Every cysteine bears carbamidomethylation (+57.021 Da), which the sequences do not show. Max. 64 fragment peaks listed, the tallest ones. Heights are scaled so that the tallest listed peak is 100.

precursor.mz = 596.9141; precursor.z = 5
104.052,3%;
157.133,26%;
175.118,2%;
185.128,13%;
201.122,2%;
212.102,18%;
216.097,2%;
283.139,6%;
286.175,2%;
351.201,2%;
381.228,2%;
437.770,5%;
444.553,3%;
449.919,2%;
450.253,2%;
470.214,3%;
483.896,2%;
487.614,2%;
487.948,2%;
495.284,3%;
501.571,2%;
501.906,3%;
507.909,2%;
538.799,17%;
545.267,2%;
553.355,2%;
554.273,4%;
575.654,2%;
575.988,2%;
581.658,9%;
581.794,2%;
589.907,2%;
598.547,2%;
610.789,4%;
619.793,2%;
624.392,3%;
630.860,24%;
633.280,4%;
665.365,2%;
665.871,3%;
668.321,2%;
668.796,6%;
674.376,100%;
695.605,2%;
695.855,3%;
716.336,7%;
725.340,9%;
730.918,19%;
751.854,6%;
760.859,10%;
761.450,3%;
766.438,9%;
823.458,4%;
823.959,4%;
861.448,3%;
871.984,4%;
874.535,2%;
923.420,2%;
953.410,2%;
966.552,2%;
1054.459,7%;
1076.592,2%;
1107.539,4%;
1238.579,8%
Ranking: {"ALTNAVAHVDDMPNALSALSDLHAHKLR": 0.99}
PTMs: none | Molecular formula: C128H210N40O40S | Precursor mass error: -0.3 ppm | Bonds covered: 16 of 27 | Protein match: Hemoglobin subunit alpha (HBA1, P69905) | Protein positions: 66-93 | Order taken from the database: A1-L2, N4-D11, A18-L19, H25-L27
Marked peaks: 104.052 immonium M, 157.133 a2, 175.118 y1, 185.128 b2, 201.122 int LS, 212.102 int PN, 216.097 int TN, 283.139 int PNA, 286.175 b3, 381.228 y6(2+), 437.770 y7(2+), 449.919 y12(3+), 450.253 y12(3+)+i, 487.614 y13(3+), 487.948 y13(3+)+i, 495.284 y8(2+), 538.799 y9(2+), 545.267 b11-18(2+), 553.355 y4, 554.273 b11(2+), 581.658 y16(3+), 610.789 b12-18(2+), 619.793 b12(2+), 624.392 y5, 630.860 y11(2+), 665.365 y12-18(2+), 665.871 y12-18(2+)+i, 668.321 b13(2+), 674.376 y12(2+), 716.336 b14-18(2+), 725.340 b14(2+), 730.918 y13(2+), 751.854 b15-18(2+), 760.859 b15(2+), 761.450 y6, 766.438 y14(2+), 823.458 y15(2+), 823.959 y15(2+)+i, 871.984 y16(2+), 874.535 y7, 1076.592 y9, 1107.539 b11, 1238.579 b12

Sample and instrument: In terms of species, the sample is from Homo sapiens. Conditions of this sample: clinical group: histologically normal; time: fetal; material: ovary; extract: basic reversed-phase peptide fractionation; method: basic reversed-phase fractionation, LTQ Orbitrap Velos; fraction: 01. The fragments were produced by HCD.